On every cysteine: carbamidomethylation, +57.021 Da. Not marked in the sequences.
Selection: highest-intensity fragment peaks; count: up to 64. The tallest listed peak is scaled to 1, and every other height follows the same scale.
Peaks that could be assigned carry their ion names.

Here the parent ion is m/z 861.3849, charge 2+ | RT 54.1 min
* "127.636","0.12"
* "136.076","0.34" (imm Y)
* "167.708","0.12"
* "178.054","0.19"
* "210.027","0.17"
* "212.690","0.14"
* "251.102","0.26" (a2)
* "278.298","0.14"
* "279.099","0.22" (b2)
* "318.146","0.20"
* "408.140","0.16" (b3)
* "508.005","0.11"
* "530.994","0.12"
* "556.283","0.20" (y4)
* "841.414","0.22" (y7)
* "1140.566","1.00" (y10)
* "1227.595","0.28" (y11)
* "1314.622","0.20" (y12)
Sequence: YDESSPTTGIDFFSR
Estimated confidence: 85%
Alternatives: none of these, probability 15%
Chemical formula: C76H108N18O28
Precursor neutral mass: 1720.755 Da

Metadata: Digestion: trypsin. MS2 spectra: HCD, acquired on Q Exactive.